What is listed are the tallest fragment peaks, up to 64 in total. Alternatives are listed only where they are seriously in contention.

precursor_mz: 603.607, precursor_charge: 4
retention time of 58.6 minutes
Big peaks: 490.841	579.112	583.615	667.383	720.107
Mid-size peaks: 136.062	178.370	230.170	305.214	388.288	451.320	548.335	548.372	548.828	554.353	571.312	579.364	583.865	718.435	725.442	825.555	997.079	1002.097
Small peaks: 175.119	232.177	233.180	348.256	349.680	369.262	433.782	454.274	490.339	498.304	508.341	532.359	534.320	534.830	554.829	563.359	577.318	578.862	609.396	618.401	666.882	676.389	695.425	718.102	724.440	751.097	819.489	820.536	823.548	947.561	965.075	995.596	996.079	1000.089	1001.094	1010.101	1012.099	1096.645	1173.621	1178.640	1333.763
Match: [+304.2071]-K[+304.2071]EETPGT[+79.9663]PK[+304.2071]K[+304.2071]
ID confidence: 0.99
Elemental formula: C80[13C]28H184N17[15N]8O32P
Theoretical neutral mass: 2410.3979 Da
Explained intensity: 38%
Cleavages seen: 6 of 9
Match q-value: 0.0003
From protein: Translocation protein SEC62 (Sec62, Q8BU14)
Measured neutral mass: 2410.399 Da
Residues the ladder does not order: P5-T7, P8-K9
Fragment annotation:
  451.32 y_1
  490.84 y_3^2
  369.26 b_1^2
  433.78 b_2^2
  995.60 b_3
  498.30 b_3^2
  1096.65 b_4
  548.83 b_4^2
  532.36 y_4-H3PO4^2
  609.40 y_6-H3PO4^2
  724.44 y_8-H3PO4^2
  1333.76 b_7-H3PO4
  667.38 b_7-H3PO4^2
  579.11 parent-H3PO4^4
  305.21 intact tag
  579.36 parent-H3PO4^4+i

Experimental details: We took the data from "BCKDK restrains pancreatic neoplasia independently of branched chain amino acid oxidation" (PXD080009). Sample from Mus musculus. The sample: material: pancreas tissue; extract: phosphopeptide enrichment (Fe-NTA). Proteins were digested with trypsin. How were the spectra acquired? On Orbitrap Fusion Lumos, using HCD.